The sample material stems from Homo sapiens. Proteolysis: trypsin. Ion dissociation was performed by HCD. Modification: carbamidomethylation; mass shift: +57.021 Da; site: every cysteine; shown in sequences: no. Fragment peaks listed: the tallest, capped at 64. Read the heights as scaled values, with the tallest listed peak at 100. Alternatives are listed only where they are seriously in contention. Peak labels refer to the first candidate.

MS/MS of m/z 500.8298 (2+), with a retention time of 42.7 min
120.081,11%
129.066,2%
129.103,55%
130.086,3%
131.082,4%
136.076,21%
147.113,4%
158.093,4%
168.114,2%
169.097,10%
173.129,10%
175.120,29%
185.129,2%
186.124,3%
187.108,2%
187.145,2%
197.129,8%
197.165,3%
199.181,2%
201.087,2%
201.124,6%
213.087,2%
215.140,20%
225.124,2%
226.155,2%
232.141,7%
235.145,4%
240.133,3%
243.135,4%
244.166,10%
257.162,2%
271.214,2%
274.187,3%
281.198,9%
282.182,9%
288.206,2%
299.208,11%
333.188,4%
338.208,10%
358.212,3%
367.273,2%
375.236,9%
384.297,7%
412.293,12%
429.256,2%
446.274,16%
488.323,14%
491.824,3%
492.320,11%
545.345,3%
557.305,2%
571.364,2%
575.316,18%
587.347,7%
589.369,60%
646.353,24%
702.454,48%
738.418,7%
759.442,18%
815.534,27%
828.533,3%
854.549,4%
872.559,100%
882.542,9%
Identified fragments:
  175.120 y1 +R
  274.187 y2 +V
  375.236 y3 +T
  488.323 y4 +L
  589.369 y5 +T
  702.454 y6 +L
  815.534 y7 +L
  872.559 y8 +G
  186.124 b2 +KG
  299.208 b3 +L
  412.293 b4 +L
  158.093 y1-NH3
  257.162 y2-NH3
  358.212 y3-NH3
  571.364 y5-H2O
  854.549 y8-H2O
  168.114 b2-H2O
  169.097 b2-NH3
  281.198 b3-H2O
  282.182 b3-NH3
  271.214 a3
  384.297 a4
  491.824 p-H2O++
  492.320 p-NH3++
  173.129 internal-TV-CO
  187.145 internal-LT-CO
  197.129 internal-LT-H2O
  201.124 internal-TV
  215.140 internal-LT
Interpretation: KGLLTLTVR
Conf.: near certain
PTMs: none
Chemical formula: C45H85N13O12
Monoisotopic mass: 999.6441 Da
Intensity explained: 61%
From protein: Pro-interleukin-16 (IL16, Q14005)
Organism: Homo sapiens
Observed mass: 999.645 Da
Order not shown by the fragments: none